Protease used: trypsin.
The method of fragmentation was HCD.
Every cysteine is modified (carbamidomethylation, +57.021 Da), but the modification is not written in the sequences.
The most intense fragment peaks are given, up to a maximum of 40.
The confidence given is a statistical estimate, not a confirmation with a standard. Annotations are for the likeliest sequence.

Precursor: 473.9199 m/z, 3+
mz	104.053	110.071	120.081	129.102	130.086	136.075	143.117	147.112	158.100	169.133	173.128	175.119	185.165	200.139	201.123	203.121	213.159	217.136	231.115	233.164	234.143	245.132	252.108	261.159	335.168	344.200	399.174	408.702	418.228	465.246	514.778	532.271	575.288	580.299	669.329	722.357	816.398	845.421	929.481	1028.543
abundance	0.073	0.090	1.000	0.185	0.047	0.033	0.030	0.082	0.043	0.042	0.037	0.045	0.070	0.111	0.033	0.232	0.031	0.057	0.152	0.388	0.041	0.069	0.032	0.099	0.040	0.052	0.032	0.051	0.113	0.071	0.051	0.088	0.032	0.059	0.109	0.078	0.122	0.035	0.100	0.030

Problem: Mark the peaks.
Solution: imm M 104.053, imm H 110.071, imm F 120.081, y1-H2O 129.102, y1-NH3 130.086, y1 147.112, int(VL-CO) 185.165, int(MV-CO) 203.121, int(VL) 213.159, int(LM-CO) 217.136, int(MV) 231.115, a2 233.164, y2 234.143, int(LM) 245.132, int(HN) 252.108, b2 261.159, y6++ 335.168, int(LMV) 344.200, int(FHN) 399.174, y7++ 408.702, y4 418.228, y8++ 465.246, y9++ 514.778, y5 532.271, y10++ 580.299, y6 669.329, y7 816.398, y8 929.481, y9 1028.543

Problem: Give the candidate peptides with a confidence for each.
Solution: FLMVLFHNPSSK
Probability: 0.99

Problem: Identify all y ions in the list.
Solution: y1, y2, y4, y5, y6, y7, y8, y9 and y10.

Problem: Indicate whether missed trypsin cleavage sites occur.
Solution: Zero missed sites.